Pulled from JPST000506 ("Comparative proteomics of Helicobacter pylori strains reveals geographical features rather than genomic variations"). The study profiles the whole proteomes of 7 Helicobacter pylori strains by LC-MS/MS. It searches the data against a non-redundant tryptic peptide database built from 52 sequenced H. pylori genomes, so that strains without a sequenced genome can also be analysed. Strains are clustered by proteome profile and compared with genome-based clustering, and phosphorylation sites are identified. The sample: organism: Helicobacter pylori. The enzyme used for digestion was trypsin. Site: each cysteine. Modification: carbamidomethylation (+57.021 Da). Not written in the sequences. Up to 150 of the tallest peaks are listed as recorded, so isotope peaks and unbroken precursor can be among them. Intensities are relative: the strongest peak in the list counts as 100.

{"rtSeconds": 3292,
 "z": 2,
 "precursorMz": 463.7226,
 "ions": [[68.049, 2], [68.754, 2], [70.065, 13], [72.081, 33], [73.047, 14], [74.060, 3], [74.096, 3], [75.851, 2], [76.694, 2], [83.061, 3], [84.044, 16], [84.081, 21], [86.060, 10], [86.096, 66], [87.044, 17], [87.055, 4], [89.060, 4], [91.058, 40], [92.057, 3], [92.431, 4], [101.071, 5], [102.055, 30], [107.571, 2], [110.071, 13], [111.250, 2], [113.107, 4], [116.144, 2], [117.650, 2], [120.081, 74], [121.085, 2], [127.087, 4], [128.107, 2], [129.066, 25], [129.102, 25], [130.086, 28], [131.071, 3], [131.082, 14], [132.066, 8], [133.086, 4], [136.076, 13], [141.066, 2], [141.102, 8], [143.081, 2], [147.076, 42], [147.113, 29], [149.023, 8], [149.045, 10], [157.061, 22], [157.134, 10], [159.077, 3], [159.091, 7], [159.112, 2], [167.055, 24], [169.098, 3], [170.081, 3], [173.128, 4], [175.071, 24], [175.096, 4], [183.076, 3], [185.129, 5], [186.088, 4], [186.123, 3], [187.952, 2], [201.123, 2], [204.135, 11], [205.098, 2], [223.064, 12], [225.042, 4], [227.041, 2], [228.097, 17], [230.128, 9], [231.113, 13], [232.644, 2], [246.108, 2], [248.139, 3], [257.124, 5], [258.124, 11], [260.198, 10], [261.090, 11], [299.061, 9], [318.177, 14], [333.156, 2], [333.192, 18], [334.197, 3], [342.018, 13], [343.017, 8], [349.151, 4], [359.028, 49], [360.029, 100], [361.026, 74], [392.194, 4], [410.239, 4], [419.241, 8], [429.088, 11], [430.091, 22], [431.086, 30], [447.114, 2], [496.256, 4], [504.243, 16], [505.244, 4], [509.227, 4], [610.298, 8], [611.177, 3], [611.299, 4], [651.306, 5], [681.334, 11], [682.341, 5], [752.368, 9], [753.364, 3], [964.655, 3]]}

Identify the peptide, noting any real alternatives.
SSAANYWK
ID confidence: 99%

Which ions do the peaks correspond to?
y1 at 147.11 | y2 at 333.19 | y3 at 496.26 | y4 at 610.30 | y5 at 681.33 | y6 at 752.37 | b2 at 175.07 | b3 at 246.11 | y1-H2O at 129.10 | y1-NH3 at 130.09 | b2-H2O at 157.06 | b3-H2O at 228.10 | a2 at 147.08 | immonium K-NH3 at 84.08 | immonium N at 87.06 | immonium Y at 136.08 | immonium W at 159.09 | y2 13C at 334.20 | y4 13C at 611.30 | y5 13C at 682.34 | y6 13C at 753.36

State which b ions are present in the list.
b2 and b3.

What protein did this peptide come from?
Outer membrane protein (B0X41_04020, A0A2A6WMQ7, Helicobacter pylori), residues 175 to 182; number of other genes with the same peptide: 23.

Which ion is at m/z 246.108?
The ion b3 accounts for m/z 246.108: the first 3 residues (SSA), charge 1+.